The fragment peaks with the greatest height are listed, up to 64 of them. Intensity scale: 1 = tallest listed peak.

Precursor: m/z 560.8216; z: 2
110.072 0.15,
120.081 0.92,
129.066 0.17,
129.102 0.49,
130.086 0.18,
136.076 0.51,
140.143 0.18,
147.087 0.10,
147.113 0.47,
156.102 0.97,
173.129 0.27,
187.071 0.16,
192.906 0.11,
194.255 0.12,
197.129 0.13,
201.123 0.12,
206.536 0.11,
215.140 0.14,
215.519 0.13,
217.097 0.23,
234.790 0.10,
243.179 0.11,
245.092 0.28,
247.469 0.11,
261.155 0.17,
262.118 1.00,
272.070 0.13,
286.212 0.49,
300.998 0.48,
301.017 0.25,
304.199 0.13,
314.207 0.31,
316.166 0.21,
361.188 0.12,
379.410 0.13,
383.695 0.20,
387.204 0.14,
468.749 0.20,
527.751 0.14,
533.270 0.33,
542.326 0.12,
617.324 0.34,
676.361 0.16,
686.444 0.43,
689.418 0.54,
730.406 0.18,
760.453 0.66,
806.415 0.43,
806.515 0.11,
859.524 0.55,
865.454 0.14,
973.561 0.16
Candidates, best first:
- FNVAK[+72.0211]TLQK	0.90
Calculated mass: 1119.6288 Da
Measured neutral mass: 1119.629 Da
Annotated peaks: 120.08: imm F, 129.10: y1-H2O, 130.09: y1-NH3, 147.11: y1, 245.09: b2-NH3, 262.12: b2, 361.19: b3, 689.42: y5, 760.45: y6, 859.52: y7, 973.56: y8

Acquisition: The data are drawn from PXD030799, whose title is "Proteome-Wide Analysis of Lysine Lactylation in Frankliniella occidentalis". Origin (species): Frankliniella sp. BIOUG14947-G11. The sample: material: whole insect; extract: anti-lactyllysine immunoaffinity enrichment. The protein sample was treated with trypsin for digestion. MS/MS on Q Exactive HF, fragmentation by HCD.